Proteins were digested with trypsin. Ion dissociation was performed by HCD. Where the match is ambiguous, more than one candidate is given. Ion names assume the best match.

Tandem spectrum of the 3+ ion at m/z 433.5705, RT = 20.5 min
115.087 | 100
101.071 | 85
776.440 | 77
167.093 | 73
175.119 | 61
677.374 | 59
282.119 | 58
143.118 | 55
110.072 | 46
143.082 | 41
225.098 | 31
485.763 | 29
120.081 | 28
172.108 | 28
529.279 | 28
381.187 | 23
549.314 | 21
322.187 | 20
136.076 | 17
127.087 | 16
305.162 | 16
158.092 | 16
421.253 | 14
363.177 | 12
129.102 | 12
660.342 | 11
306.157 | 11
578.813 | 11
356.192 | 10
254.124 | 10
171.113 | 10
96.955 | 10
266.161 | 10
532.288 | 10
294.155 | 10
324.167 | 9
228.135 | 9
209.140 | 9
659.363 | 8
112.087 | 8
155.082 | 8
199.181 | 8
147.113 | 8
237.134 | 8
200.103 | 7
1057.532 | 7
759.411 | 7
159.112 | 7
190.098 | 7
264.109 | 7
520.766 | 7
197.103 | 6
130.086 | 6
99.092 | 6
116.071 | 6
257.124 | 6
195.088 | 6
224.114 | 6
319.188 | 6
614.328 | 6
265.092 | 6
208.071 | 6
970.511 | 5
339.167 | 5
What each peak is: y1 175.119 | y2 322.187 | y3 421.253 | y4 549.314 | y5 677.374 | y6 776.440 | y7 970.511 | y7^2 485.763 | y8^2 529.279 | y9^2 578.813 | y10^2 614.328 | b2 143.082 | y1-NH3 158.092 | y2-NH3 305.162 | y4-NH3 532.288 | y5-NH3 660.342 | y6-NH3 759.411 | y8-NH3^2 520.766 | a2 115.087 | int. AV-CO 143.118 | int. AV 171.113 | int. VQ 228.135 | int. SH[Carbamidomethyl]-CO 254.124 | int. QQ 257.124 | int. SH[Carbamidomethyl]-H2O 264.109 | int. H[Carbamidomethyl]V-CO 266.161 | int. SH[Carbamidomethyl] 282.119 | int. H[Carbamidomethyl]V 294.155 | int. VQQ 356.192 | int. VSH[Carbamidomethyl]-H2O 363.177 | int. VSH[Carbamidomethyl] 381.187 | immonium Q 101.071 | immonium H 110.072 | immonium R-NH3 112.087 | immonium F 120.081
Proposed sequence: AAVSH[Carbamidomethyl]VQQVFR
Estimated confidence: 90%
Modifications: carbamidomethylation on H5; Elemental formula: C57H91N19O16; Precursor mass error: +0.4 ppm; Explained intensity: 73%; Bond coverage: 10 of 10; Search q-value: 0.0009; Order not fixed by the main ion series: none